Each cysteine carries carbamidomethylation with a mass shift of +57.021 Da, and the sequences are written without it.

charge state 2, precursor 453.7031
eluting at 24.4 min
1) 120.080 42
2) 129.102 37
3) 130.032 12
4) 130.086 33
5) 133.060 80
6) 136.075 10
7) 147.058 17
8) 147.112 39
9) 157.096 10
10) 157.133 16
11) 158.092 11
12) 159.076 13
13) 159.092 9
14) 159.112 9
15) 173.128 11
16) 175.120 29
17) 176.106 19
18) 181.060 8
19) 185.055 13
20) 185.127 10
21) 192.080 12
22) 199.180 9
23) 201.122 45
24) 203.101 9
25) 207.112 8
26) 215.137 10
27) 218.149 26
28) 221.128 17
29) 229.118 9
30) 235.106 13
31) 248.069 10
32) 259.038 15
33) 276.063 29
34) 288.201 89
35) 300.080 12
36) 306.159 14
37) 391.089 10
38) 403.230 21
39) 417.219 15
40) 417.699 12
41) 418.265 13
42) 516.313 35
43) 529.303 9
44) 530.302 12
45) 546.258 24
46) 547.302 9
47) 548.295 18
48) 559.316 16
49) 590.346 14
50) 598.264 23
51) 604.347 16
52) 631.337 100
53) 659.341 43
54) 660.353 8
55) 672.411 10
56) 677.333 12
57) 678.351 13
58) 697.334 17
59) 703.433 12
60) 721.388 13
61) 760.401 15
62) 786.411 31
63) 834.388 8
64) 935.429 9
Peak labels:
175.120 y1 +R
288.201 y2 +L
403.230 y3 +D
516.313 y4 +L
631.337 y5 +D
276.063 b2 +DC
391.089 b3 +D
158.092 y1-NH3
248.069 a2
Top candidate: DCDLDLR, probability 0.99
Modifications: only the fixed ones | Molecular formula: C35H59N11O15S | Calculated mass: 905.3913 Da | Mass error: +0.4 ppm | Bonds covered: 5 of 6 | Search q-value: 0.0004 | Protein: XPA C-terminal domain-containing protein (xpa-1, Q21302) | Position in protein: 118-124 | Taxon: Caenorhabditis elegans

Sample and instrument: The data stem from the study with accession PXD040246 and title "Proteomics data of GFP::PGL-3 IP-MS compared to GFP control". Origin (species): Caenorhabditis elegans. Sample details: material: embryos; treatment: heat stress (26 °C); extract: GFP-Trap immunoprecipitation. The digesting enzyme was trypsin. Tandem mass spectra were obtained on Orbitrap Exploris 480 by means of HCD fragmentation.